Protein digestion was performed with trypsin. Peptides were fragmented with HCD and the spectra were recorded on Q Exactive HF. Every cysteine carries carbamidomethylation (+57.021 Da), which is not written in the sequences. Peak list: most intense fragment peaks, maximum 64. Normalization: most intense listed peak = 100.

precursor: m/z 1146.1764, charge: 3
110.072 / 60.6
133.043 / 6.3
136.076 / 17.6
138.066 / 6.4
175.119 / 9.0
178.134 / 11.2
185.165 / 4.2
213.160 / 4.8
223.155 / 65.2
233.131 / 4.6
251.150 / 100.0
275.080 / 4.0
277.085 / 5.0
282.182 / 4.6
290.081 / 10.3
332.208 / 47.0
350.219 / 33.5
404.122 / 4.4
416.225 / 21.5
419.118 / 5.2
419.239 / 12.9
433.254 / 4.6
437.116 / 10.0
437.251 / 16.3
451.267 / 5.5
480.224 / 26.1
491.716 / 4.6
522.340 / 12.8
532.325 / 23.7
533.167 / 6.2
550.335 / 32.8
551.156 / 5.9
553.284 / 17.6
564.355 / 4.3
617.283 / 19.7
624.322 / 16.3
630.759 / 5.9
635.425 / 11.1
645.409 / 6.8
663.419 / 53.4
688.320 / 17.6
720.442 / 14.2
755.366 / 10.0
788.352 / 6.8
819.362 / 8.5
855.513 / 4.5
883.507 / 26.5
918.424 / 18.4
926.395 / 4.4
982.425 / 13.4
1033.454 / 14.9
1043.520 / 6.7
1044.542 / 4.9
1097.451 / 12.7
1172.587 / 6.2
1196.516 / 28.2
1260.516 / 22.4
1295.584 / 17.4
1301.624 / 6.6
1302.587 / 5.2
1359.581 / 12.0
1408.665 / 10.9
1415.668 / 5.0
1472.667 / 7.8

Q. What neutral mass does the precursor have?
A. Evaluating 3 × (m/z − 1.00728) gives 3435.507 Da.

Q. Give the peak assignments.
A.
ion	m/z
y1 +R	175.119
y4 +GTM(+15.99)	480.224
y5 +H	617.283
y6 +A	688.320
y7 +M	819.362
y8 +Y	982.425
y8 2+	491.716
y9 +D	1097.451
y10 +Y	1260.516
y10 2+	630.759
y11 +V	1359.581
y12 +L	1472.667
b2 +HL	251.150
b3 +V	350.219
b4 +S	437.251
b5 +L	550.335
b6 +I	663.419
b7 +G	720.442
b8 +Y	883.507
b10 +CE	1172.587
b11 +E	1301.624
b12 +N	1415.668
b13 2+ +C	788.352
b15 2+ +EM(+15.99)	926.395
y4-CH4SO	416.225
y5-CH4SO	553.284
y6-CH4SO	624.322
y7-CH4SO	755.366
y8-CH4SO	918.424
y9-CH4SO	1033.454
y10-CH4SO	1196.516
y11-CH4SO	1295.584
y12-CH4SO	1408.665
b4-H2O	419.239
b5-H2O	532.325
b6-H2O	645.409
b8-H2O 2+	433.254
a2	223.155
a5	522.340
a6	635.425
a8	855.513
LV-CO internal	185.165
LV internal	213.160
NC internal	275.080
EM(+15.99) internal	277.085
CE internal	290.081
ENC internal	404.122
CEM(+15.99) internal	437.116
CEEN internal	533.167
NCEM(+15.99) internal	551.156
immonium H	110.072
immonium C(cam)	133.043
immonium Y	136.076

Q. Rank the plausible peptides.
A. HLVSLIGYCEENCEM(+15.99)ILVYDYMAHGTM(+15.99)R (0.99)